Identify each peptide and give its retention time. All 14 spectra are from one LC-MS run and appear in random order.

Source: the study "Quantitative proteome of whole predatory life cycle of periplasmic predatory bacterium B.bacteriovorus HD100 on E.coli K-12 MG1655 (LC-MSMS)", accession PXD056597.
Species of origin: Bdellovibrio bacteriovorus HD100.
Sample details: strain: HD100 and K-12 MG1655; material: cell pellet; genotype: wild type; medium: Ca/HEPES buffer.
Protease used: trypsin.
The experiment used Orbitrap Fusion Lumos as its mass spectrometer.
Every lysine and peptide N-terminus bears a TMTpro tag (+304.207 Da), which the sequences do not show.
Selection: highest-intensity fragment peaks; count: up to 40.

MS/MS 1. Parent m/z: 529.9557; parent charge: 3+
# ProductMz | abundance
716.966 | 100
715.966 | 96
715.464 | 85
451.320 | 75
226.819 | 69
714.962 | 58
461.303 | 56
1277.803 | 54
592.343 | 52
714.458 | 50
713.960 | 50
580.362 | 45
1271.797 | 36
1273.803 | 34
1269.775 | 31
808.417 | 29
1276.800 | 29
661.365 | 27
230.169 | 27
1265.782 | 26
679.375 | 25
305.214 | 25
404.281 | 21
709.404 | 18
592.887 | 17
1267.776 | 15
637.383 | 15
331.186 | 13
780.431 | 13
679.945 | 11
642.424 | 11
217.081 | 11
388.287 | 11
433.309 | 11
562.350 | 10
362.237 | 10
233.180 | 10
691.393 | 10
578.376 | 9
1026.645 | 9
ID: GVMSEAEEK 99%
Fragment matches: y1+ at 451.320 | b2+ at 461.303 | b3+ at 592.343 | y2+ at 580.362 | b5+ at 808.417 | b4-H2O+ at 661.365 | b4+ at 679.375 | intact tag at 305.214 | y3+ at 709.404 | a2+ at 433.309 | y2-H2O+ at 562.350 | b1+ at 362.237 | y3-H2O+ at 691.393
tR = 50.8 min

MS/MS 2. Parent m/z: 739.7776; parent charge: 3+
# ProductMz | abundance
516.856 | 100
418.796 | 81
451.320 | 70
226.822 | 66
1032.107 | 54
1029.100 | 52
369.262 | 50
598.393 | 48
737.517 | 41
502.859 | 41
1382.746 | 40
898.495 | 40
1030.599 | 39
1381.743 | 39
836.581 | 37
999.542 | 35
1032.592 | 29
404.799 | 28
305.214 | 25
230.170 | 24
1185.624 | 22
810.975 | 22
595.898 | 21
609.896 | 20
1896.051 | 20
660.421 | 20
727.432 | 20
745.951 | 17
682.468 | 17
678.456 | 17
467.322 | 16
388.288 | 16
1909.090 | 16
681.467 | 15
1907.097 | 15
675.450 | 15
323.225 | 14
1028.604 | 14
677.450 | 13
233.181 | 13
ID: KVPVWTGNEFK 99%
Fragment matches: b4++ at 516.856 | b2++ at 418.796 | y1+ at 451.320 | b1++ at 369.262 | y2+ at 598.393 | b1+ at 737.517 | y9+ M+1 at 1382.746 | y5+ at 898.495 | y9+ at 1381.743 | b2+ at 836.581 | y6+ at 999.542 | intact tag at 305.214 | y7+ at 1185.624 | b5++ at 609.896 | b6++ at 660.421 | y3+ at 727.432 | b8++ at 745.951 | b3++ at 467.322
tR = 70.6 min

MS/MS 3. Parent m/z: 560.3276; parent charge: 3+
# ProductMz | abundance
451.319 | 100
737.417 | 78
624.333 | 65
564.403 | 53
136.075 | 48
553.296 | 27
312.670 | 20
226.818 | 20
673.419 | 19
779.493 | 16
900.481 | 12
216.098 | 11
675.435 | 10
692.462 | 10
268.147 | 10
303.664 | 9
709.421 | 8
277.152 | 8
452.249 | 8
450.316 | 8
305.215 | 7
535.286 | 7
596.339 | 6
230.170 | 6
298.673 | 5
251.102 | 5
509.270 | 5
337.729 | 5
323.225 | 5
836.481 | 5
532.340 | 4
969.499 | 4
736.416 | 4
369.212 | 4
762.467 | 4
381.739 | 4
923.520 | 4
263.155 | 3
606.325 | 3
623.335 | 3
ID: M[Oxidation]TALYSQIK 99%
Fragment matches: y1+ at 451.319 | b4+ at 737.417 | b3+ at 624.333 | y2+ at 564.403 | Imm-Y at 136.075 | b2+ at 553.296 | b4-CH4SO+ at 673.419 | y4+ at 779.493 | b5+ at 900.481 | int SQ at 216.098 | y3-NH3+ at 675.435 | y3+ at 692.462 | a4+ at 709.421 | int LY at 277.152 | b1+ at 452.249 | intact tag at 305.215 | b2-H2O+ at 535.286 | a3+ at 596.339 | int YS at 251.102 | b5-CH4SO+ at 836.481 | b6-H2O+ at 969.499 | y4-NH3+ at 762.467 | y4-NH3++ at 381.739 | b6-CH4SO+ at 923.520 | b3-H2O+ at 606.325
tR = 60.7 min

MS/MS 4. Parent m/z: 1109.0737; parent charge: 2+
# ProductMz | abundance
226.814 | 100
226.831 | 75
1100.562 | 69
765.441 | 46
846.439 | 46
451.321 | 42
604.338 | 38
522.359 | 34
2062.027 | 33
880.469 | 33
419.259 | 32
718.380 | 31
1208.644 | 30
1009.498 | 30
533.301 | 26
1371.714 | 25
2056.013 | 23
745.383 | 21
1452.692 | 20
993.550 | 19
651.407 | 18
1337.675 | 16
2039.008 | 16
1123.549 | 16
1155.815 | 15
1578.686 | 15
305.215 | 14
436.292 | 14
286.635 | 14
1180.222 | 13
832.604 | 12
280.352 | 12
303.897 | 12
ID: NNANQYNTLDNEAK 99%
Fragment matches: parent-NH3++ at 1100.562 | y4+ at 765.441 | b5+ at 846.439 | y1+ at 451.321 | b3+ at 604.338 | y2+ at 522.359 | y5+ at 880.469 | b1+ at 419.259 | b4+ at 718.380 | y8+ at 1208.644 | b6+ at 1009.498 | b2+ at 533.301 | y9+ at 1371.714 | b10+ at 1452.692 | y6+ at 993.550 | y3+ at 651.407 | b9+ at 1337.675 | b7+ at 1123.549 | intact tag at 305.215
tR = 47.5 min

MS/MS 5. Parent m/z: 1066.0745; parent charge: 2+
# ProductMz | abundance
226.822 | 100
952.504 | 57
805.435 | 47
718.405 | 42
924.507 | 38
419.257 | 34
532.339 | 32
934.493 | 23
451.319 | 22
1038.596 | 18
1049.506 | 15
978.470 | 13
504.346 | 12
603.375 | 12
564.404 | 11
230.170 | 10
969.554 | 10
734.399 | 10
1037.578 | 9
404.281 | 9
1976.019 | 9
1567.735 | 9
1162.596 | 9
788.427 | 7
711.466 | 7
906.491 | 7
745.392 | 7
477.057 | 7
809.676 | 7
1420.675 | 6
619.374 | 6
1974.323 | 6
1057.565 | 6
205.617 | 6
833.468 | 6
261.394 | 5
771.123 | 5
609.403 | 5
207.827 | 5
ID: NLSDEDAIEEFLK 99%
Fragment matches: b1+ at 419.257 | b2+ at 532.339 | y1+ at 451.319 | b7+ at 1049.506 | b6+ at 978.470 | a2+ at 504.346 | y2+ at 564.404 | y5+ at 969.554 | b4+ at 734.399 | b11+ at 1567.735 | b8+ at 1162.596 | y3+ at 711.466 | b10+ at 1420.675 | b3+ at 619.374 | parent-NH3++ at 1057.565
tR = 86.2 min

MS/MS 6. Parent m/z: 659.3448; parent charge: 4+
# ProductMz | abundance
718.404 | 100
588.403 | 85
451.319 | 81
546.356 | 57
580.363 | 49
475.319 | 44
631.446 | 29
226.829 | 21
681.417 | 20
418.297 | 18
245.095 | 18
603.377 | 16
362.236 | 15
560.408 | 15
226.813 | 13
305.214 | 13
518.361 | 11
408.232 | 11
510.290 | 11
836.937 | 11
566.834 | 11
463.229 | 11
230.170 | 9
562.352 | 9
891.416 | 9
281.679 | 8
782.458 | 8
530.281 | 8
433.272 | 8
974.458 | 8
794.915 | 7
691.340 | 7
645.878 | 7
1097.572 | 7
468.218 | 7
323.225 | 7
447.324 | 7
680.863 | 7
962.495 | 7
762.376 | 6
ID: GLQDPM[Oxidation]PIDHIDAETTEK 99%
Fragment matches: b4+ at 718.404 | y1+ at 451.319 | y2+ at 580.363 | b2+ at 475.319 | int PM[Oxidation] at 245.095 | b3+ at 603.377 | b1+ at 362.236 | intact tag at 305.214 | y12++ at 836.937 | int PIDH at 463.229 | y2-H2O+ at 562.352 | y2-H2O++ at 281.679 | y4+ at 782.458 | int PIDHID at 691.340 | y7+ at 1097.572 | a2+ at 447.324 | b6+ at 962.495
tR = 59.8 min

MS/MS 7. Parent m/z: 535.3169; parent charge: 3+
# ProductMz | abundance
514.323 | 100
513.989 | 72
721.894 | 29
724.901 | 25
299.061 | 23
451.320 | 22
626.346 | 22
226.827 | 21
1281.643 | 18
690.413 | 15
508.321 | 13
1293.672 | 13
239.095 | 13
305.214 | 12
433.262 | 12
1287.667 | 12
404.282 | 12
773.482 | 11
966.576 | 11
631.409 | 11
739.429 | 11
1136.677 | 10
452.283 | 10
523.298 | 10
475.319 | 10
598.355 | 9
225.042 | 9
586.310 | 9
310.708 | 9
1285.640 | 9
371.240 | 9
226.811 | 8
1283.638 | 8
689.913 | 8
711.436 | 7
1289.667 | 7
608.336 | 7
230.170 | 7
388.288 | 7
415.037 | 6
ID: YASLPGIM[Oxidation]K 99%
Fragment matches: y1+ at 451.320 | b3+ at 626.346 | intact tag at 305.214 | y5++ at 433.262 | b4+ at 739.429 | y8+ at 1136.677 | y2+ at 598.355 | y3+ at 711.436 | b3-H2O+ at 608.336
tR = 67.4 min

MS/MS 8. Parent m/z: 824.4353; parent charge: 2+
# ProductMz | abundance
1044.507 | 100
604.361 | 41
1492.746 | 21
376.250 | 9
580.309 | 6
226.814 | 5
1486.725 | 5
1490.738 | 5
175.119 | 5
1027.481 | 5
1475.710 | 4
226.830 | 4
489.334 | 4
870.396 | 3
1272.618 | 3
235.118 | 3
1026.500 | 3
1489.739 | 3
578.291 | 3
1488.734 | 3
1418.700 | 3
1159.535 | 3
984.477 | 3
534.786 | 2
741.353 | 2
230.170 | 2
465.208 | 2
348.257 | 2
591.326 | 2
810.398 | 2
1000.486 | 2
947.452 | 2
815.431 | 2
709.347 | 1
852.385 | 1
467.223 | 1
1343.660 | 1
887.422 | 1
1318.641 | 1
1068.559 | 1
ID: ALDPHTELYER 99%
Fragment matches: y8+ at 1044.507 | b3+ at 604.361 | b1+ at 376.250 | y4+ at 580.309 | y1+ at 175.119 | y8-NH3+ at 1027.481 | b2+ at 489.334 | y10+ at 1272.618 | int PH at 235.118 | y8-H2O+ at 1026.500 | int PHTEL at 578.291 | y9+ at 1159.535 | b7++ at 534.786 | int PHTELY at 741.353 | int PHTE at 465.208 | a1+ at 348.257 | b8++ at 591.326 | y6+ at 810.398 | y7+ at 947.452 | parent-H2O++ at 815.431 | y5+ at 709.347 | y3+ at 467.223 | b7+ at 1068.559
tR = 51.5 min

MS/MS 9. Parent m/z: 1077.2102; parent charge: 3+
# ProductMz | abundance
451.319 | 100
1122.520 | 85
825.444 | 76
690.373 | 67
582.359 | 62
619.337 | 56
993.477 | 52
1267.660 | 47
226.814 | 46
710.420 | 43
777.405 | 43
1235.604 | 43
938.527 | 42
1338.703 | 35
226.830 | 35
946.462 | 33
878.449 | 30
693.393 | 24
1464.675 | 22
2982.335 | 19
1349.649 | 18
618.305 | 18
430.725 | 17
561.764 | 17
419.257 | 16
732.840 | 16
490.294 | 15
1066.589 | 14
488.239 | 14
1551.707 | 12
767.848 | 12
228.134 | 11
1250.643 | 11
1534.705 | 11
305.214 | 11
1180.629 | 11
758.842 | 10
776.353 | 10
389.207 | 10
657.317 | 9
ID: NAEASTDELNDSLNLASNQLDQMK 99%
Fragment matches: y1+ at 451.319 | b8+ at 1122.520 | y4+ at 825.444 | b4+ at 690.373 | y2+ at 582.359 | b3+ at 619.337 | b7+ at 993.477 | y8+ at 1267.660 | y3+ at 710.420 | b5+ at 777.405 | b9+ at 1235.604 | y5+ at 938.527 | y9+ at 1338.703 | b6+ at 878.449 | y3-NH3+ at 693.393 | b11+ at 1464.675 | b10+ at 1349.649 | b1+ at 419.257 | b2+ at 490.294 | y6+ at 1066.589 | b12+ at 1551.707 | int LN at 228.134 | y8-NH3+ at 1250.643 | intact tag at 305.214 | y7+ at 1180.629
tR = 81.1 min

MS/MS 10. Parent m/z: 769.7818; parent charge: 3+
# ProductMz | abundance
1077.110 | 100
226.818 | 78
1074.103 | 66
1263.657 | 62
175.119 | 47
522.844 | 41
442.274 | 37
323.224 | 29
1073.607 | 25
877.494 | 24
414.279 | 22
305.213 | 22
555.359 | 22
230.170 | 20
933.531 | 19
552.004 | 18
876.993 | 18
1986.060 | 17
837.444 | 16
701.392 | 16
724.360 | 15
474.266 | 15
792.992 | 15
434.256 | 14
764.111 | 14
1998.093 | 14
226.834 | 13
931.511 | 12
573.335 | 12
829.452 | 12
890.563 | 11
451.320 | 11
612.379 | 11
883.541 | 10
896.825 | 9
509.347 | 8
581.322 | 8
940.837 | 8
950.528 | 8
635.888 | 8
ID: HLGKPESLLSFVTDR 99%
Fragment matches: y11+ at 1263.657 | y1+ at 175.119 | b4++ at 522.844 | b1+ at 442.274 | y13++ M+1 at 877.494 | a1+ at 414.279 | intact tag at 305.213 | b2+ at 555.359 | y14++ at 933.531 | y13++ at 876.993 | y7+ at 837.444 | y6+ at 724.360 | parent-NH3+++ at 764.111 | b3+ at 612.379 | y8+ at 950.528 | b6++ at 635.888
tR = 79.5 min

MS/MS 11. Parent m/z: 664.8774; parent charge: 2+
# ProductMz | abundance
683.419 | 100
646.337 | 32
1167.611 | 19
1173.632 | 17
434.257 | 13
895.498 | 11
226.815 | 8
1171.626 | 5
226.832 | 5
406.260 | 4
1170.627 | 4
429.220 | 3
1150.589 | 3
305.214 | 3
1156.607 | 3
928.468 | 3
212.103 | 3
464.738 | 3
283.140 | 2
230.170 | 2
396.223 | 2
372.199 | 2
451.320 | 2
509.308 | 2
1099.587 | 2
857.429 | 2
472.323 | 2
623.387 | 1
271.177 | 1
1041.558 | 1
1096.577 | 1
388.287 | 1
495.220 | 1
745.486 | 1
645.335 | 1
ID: EPDPNALLR 99%
Fragment matches: y6+ at 683.419 | b3+ at 646.337 | b1+ at 434.257 | y8+ at 895.498 | a1+ at 406.260 | intact tag at 305.214 | b6+ at 928.468 | int PN at 212.103 | int PNA at 283.140 | int PNAL at 396.223 | int PNALL at 509.308 | b5+ at 857.429 | y4+ at 472.323 | y2-NH3+ at 271.177 | b7+ at 1041.558 | int PDPNA at 495.220
tR = 58.8 min

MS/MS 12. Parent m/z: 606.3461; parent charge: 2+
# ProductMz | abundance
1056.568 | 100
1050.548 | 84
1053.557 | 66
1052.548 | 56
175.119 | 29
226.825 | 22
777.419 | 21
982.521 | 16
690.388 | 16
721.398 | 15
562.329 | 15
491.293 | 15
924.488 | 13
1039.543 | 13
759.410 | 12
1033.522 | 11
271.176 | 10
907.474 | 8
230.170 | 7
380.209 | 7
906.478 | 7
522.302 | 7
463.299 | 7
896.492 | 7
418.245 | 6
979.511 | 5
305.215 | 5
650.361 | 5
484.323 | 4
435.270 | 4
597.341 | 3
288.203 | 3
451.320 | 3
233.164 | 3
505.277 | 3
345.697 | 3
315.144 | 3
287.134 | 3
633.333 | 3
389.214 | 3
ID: WAQSFLR 99%
Fragment matches: y1+ at 175.119 | b4+ at 777.419 | b3+ at 690.388 | y6+ at 721.398 | b2+ at 562.329 | b1+ at 491.293 | b5+ at 924.488 | b4-H2O+ at 759.410 | y2-NH3+ at 271.176 | b5-H2O+ M+1 at 907.474 | b5-H2O+ at 906.478 | y4+ at 522.302 | a1+ at 463.299 | a5+ at 896.492 | y3-NH3+ at 418.245 | intact tag at 305.215 | y5+ at 650.361 | y3+ at 435.270 | parent-H2O++ at 597.341 | y2+ at 288.203 | y4-NH3+ at 505.277 | int AQS at 287.134 | y5-NH3+ at 633.333
tR = 74.3 min

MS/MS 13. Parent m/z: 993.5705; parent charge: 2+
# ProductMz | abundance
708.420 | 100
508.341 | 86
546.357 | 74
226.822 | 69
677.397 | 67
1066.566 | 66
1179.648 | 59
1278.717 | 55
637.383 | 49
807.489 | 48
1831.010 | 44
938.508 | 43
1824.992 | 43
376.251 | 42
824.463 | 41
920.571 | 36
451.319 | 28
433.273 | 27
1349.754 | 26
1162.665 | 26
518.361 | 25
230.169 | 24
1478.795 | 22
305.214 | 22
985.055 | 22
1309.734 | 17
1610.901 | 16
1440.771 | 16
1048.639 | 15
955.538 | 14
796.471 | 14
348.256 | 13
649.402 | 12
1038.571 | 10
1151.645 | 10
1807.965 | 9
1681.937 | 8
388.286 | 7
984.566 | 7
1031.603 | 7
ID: AGLMFNQLVAEGK 99%
Fragment matches: y4+ at 708.420 | y2+ at 508.341 | b3+ at 546.357 | b4+ at 677.397 | b7+ at 1066.566 | b8+ at 1179.648 | b9+ at 1278.717 | y3+ at 637.383 | y5+ at 807.489 | b6+ at 938.508 | b1+ at 376.251 | b5+ at 824.463 | y6+ at 920.571 | y1+ at 451.319 | b2+ at 433.273 | b10+ at 1349.754 | y8+ at 1162.665 | a3+ at 518.361 | b11+ at 1478.795 | intact tag at 305.214 | parent-NH3++ at 985.055 | y9+ at 1309.734 | y12+ at 1610.901 | y10+ at 1440.771 | y7+ at 1048.639 | a5+ at 796.471 | a1+ at 348.256 | a4+ at 649.402 | a7+ at 1038.571 | parent-H2O++ at 984.566 | y7-NH3+ at 1031.603
tR = 83.4 min

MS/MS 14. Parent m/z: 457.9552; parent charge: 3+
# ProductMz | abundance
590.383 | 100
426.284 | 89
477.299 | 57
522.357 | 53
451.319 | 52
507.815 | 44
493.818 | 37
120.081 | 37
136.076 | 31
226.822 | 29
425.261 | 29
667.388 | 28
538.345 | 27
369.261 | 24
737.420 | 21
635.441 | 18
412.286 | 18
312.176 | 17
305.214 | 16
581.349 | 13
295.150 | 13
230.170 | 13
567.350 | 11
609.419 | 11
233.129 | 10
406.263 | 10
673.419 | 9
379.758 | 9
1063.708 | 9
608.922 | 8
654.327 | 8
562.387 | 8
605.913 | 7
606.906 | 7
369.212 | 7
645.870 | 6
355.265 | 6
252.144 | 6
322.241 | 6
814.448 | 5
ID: TALM[Oxidation]LAK 99%
Fragment matches: b3+ at 590.383 | b2+ at 477.299 | y2+ at 522.357 | y1+ at 451.319 | b4+ at 737.420 | y3+ at 635.441 | intact tag at 305.214 | b1+ at 406.263 | b4-CH4SO+ at 673.419 | a3+ at 562.387
tR = 61.2 min